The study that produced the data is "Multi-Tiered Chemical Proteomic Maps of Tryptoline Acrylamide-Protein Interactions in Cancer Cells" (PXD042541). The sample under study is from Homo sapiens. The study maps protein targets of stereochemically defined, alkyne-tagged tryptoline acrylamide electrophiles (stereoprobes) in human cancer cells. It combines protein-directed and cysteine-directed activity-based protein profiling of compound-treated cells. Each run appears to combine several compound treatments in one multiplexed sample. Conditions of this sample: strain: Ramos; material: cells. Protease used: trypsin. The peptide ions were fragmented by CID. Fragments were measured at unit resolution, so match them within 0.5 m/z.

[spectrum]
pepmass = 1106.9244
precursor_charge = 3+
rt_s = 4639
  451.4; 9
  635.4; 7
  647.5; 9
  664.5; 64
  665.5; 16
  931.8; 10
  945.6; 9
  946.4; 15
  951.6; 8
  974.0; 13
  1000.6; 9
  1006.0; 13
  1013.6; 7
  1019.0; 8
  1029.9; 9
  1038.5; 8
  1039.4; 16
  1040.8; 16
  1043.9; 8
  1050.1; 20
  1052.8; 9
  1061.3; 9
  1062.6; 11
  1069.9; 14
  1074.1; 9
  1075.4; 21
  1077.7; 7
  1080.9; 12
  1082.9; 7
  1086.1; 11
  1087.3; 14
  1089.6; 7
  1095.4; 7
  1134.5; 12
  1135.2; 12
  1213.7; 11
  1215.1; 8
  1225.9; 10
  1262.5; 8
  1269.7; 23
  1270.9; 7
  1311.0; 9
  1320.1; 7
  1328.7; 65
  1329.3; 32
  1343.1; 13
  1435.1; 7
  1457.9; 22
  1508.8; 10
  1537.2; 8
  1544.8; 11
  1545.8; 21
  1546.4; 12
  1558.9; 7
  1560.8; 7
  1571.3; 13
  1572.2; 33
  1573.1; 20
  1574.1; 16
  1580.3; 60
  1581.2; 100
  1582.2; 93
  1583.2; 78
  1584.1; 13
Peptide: [+304.2071]-TTQFSC[+57.0215]TLGEK[+304.2071]FEETTADGRK[+304.2071]
Chance of being right: 0.99
Elemental formula: C125[13C]21H235N31[15N]6O47S
Theoretical neutral mass: 3317.7383 Da
Precursor mass error: +3.9 ppm
Backbone bonds with an ion: 11 of 20
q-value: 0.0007
Measured neutral mass: 3317.751 Da
Peak annotations: {"451.4": "y1", "635.4": "b3", "664.5": "y3", "665.5": "y3+i", "931.8": "b11^2", "945.6": "y11^2", "951.6": "y6", "1038.5": "y13^2", "1052.8": "y7", "1069.9": "b13^2", "1086.1": "y14-18^2", "1095.4": "y14^2", "1134.5": "b14^2", "1225.9": "y16^2", "1343.1": "y18^2", "1435.1": "b20^2"}